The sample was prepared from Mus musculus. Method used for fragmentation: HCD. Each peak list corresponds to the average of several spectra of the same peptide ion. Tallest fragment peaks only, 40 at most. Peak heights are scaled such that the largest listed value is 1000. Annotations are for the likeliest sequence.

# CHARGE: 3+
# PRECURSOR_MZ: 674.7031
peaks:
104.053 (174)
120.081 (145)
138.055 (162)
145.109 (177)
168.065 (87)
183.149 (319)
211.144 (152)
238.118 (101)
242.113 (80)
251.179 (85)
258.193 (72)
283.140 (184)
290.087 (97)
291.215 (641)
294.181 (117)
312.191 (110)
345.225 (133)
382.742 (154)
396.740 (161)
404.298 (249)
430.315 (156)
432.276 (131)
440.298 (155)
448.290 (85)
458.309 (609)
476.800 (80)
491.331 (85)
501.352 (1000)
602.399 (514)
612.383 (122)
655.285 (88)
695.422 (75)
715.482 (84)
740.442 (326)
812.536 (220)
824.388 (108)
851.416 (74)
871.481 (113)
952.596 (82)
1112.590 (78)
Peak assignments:
- 291.215: y1 +K(+144.10)
- 404.298: y2 +L
- 501.352: y3 +P
- 251.179: y3++
- 602.399: y4 +T
- 715.482: y5 +I
- 812.536: y6 +P
- 258.193: b1 +(+144.10)-I
- 345.225: b2 +S
- 458.309: b3 +L
- 612.383: b5 +PG
- 740.442: b6 +Q
- 871.481: b7 +M
- 448.290: y7-H3PO4++
- 952.596: y8-H3PO4
- 476.800: y8-H3PO4++
- 440.298: b3-H2O
- 1112.590: b10-H3PO4
- 430.315: a3
- 183.149: int. LP-CO
- 211.144: int. LP
- 283.140: int. PGQ
- 294.181: int. PIT-H2O
- 312.191: int. PIT
- 104.053: immonium M
- 145.109: tag ion
Proposed peptides:
- (+144.10)-ISLPGQMTGT(+79.97)PITPLK(+144.10) (0.98)
Formula: C82[13C]6H153N20[15N]2O27PS; Share of listed intensity explained: 80%; From protein: Golgi reassembly-stacking protein 2 (Gorasp2, Q99JX3); Location: 213-228; Organism: Mus musculus